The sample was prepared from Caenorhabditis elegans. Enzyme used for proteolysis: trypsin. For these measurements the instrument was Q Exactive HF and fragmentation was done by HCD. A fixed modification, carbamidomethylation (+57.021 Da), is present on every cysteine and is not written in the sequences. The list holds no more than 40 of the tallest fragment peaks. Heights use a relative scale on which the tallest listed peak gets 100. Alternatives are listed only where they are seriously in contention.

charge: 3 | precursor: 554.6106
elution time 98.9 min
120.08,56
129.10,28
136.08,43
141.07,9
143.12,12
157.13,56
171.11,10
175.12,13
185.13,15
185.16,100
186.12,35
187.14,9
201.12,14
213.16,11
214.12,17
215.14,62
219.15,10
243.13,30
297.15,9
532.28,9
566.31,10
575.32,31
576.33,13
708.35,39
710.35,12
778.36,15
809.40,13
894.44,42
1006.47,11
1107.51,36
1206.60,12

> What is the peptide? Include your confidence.
IENVVTEVMDDKNR (near certain, 99%)

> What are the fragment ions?
175.12 y(1)
215.14 a(2)
243.13 b(2)
532.28 y(4)
710.35 y(12)^2
778.36 y(6)
1006.47 y(8)
1107.51 y(9)
1206.60 y(10)

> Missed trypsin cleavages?
1 in total, after K12.

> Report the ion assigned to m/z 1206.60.
m/z 1206.60 = y(10); the last 10 residues (VTEVMDDKNR), charge 1+.